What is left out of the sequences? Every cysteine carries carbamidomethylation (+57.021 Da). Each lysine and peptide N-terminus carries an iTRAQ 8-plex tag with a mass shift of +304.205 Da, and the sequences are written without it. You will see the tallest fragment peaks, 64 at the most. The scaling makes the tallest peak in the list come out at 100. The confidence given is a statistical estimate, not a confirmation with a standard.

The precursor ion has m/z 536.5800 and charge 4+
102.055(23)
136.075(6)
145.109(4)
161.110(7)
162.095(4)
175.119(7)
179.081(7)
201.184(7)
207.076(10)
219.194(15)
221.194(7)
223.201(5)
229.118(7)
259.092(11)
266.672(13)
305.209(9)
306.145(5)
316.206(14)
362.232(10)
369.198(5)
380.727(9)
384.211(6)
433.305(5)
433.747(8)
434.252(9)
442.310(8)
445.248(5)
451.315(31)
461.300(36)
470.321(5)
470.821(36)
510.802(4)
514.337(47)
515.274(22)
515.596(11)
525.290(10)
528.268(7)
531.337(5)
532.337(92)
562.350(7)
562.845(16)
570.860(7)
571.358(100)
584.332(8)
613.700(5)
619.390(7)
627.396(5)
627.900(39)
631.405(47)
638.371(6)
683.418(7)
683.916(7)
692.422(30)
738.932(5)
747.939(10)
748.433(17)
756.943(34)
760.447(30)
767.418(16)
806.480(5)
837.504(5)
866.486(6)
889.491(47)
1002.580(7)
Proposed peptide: GVAVEELNSGKK
ID confidence: 99%
Other possibilities: -
Chemical formula: C73[13C]21H163N24[15N]3O28; Theoretical neutral mass: 2142.2776 Da; Precursor mass error: +6.2 ppm; Bonds covered: 11 of 11; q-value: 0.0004; From protein: Uncharacterized protein (PTTT1_LOCUS6283, A0A8J9X0Y9); Protein's organism: Phaeodactylum tricornutum; Measured neutral mass: 2142.291 Da
Ion assignments:
102.055(23) [imm. E]
136.075(6) [none]
145.109(4) [none]
161.110(7) [none]
162.095(4) [none]
175.119(7) [none]
179.081(7) [none]
201.184(7) [none]
207.076(10) [none]
219.194(15) [none]
221.194(7) [none]
223.201(5) [none]
229.118(7) [internal VE]
259.092(11) [internal EE]
266.672(13) [none]
305.209(9) [intact tag]
306.145(5) [none]
316.206(14) [none]
362.232(10) [b1]
369.198(5) [none]
380.727(9) [none]
384.211(6) [none]
433.305(5) [a2]
433.747(8) [none]
434.252(9) [none]
442.310(8) [y2^2]
445.248(5) [none]
451.315(31) [y1]
461.300(36) [b2]
470.321(5) [none]
470.821(36) [y3^2]
510.802(4) [none]
514.337(47) [y4^2]
515.274(22) [none]
515.596(11) [none]
525.290(10) [none]
528.268(7) [none]
531.337(5) [none]
532.337(92) [b3]
562.350(7) [y5-18^2]
562.845(16) [y5-17^2]
570.860(7) [none]
571.358(100) [y5^2]
584.332(8) [none]
613.700(5) [none]
619.390(7) [y6-17^2]
627.396(5) [none]
627.900(39) [y6^2]
631.405(47) [b4]
638.371(6) [none]
683.418(7) [y7-18^2]
683.916(7) [y7-18^2 iso1]
692.422(30) [y7^2]
738.932(5) [none]
747.939(10) [y8-18^2]
748.433(17) [y8-17^2]
756.943(34) [y8^2]
760.447(30) [b5]
767.418(16) [none]
806.480(5) [y9^2]
837.504(5) [none]
866.486(6) [none]
889.491(47) [b6]
1002.580(7) [b7]

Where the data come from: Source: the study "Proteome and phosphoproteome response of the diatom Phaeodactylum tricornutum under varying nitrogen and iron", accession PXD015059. The analysed material came from Phaeodactylum tricornutum. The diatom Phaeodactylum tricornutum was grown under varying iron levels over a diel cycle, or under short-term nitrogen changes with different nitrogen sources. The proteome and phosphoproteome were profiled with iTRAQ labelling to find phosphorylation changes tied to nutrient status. Recorded for this sample: material: cells. The sample was digested using trypsin. Acquired on LTQ Orbitrap Velos.